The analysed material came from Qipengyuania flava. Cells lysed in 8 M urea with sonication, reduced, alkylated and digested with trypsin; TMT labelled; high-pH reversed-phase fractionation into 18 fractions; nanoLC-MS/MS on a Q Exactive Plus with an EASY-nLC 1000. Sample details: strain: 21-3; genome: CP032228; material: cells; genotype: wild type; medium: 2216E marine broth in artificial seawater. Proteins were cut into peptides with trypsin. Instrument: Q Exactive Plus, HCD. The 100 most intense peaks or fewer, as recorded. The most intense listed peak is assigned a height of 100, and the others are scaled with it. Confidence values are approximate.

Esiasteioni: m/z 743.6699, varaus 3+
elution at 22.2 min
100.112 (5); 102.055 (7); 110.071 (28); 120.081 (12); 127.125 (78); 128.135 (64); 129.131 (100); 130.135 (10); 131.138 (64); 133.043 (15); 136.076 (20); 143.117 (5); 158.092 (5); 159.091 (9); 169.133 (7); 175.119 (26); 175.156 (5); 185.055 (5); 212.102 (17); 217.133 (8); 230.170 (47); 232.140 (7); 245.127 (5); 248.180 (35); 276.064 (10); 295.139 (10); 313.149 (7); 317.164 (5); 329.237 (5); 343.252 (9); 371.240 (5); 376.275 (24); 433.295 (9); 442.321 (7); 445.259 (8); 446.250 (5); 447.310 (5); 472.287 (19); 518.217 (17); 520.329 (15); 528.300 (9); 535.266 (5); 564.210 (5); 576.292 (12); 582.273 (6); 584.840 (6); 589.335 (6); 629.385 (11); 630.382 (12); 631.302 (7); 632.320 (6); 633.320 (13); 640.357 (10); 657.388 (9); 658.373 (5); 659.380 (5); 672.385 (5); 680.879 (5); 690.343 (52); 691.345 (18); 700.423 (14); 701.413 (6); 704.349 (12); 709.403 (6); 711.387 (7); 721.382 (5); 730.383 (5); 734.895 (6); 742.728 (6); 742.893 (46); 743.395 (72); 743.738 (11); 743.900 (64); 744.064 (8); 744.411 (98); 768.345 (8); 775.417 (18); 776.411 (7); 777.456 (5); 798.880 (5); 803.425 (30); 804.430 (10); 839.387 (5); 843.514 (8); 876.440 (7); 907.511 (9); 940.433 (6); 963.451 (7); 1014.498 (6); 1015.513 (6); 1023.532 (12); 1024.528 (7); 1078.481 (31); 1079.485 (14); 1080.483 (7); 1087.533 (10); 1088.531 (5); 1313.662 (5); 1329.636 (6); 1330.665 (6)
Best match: [TMT6plex]-NTMGGIC[Carbamidomethyl]DPNTAWM[Oxidation]LM[Oxidation]R
Confidence in the match: probable
Runners-up: -
Mods: a TMT 6/10/11-plex tag on the N-terminus, carbamidomethylation on C7, oxidation on M14 and oxidation on M16; Molecular formula: C89[13C]4H150N25[15N]O29S4; Theoretical neutral mass: 2228.0049 Da; Explained intensity: 45%; Backbone bonds with an ion: 12 of 16; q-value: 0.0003; Measured neutral mass: 2227.988 Da; Residues whose order the peaks leave open: N1-T2, P9-N10, M14-M16
Ions assigned:
127.125 → tag reporter
128.135 → tag reporter
129.131 → tag reporter
130.135 → tag reporter
131.138 → tag reporter
133.043 → immonium C(cam)
158.092 → y1-NH3+
159.091 → immonium W
175.119 → y1+
230.170 → intact tag
295.139 → int(PNT-H2O)
313.149 → int(PNT)
371.240 → y3-CH4SO+
445.259 → b2+
576.292 → b3+
582.273 → y4+
633.320 → b4+
690.343 → b5+
691.345 → b5+ isotope
704.349 → y5-CH4SO+
768.345 → y5+
803.425 → b6+
804.430 → b6+ isotope
839.387 → y6+
876.440 → y7-CH4SO+
940.433 → y7+
963.451 → b7+
1078.481 → b8+
1079.485 → b8+ isotope
1080.483 → b8+ 2nd isotope
1087.533 → y9-CH4SO+
1088.531 → y9-CH4SO+ isotope